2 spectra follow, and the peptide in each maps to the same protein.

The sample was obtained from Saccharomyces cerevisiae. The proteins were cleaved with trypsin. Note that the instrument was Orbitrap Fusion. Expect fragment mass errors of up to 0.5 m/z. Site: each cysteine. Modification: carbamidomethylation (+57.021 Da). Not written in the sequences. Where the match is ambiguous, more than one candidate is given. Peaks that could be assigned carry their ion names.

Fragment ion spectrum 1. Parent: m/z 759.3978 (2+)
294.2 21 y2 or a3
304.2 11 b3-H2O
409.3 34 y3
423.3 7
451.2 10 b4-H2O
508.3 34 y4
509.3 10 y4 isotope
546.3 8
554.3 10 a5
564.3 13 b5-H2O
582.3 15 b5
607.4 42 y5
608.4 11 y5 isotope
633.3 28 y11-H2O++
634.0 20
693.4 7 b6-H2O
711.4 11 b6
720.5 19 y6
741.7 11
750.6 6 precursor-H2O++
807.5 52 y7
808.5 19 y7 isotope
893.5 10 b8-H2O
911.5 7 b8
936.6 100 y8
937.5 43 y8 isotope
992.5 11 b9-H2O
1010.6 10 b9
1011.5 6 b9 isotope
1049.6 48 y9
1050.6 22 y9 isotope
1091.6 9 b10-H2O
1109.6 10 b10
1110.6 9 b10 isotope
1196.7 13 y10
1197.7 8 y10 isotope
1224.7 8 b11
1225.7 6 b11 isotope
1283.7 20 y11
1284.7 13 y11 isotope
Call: FSSFIESIVVDFK - very high, 99%

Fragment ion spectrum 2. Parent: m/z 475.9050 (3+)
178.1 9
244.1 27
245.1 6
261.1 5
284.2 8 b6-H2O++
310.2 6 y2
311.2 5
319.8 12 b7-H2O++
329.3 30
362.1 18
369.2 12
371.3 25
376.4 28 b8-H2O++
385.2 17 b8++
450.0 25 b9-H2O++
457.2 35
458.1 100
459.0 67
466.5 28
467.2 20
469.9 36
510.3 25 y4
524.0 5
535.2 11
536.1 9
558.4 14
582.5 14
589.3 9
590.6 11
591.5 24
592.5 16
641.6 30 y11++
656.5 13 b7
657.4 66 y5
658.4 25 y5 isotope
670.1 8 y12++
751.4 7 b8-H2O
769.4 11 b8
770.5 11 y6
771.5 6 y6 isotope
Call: SGTSHDAIFSIYK - very high, 99%

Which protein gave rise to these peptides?
Transcription regulatory protein SNF12 (SNF12, P53628).

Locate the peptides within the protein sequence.
FSSFIESIVVDFK (178-190), SGTSHDAIFSIYK (322-334).

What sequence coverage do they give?
covered=26; length=566 residues; coverage=5%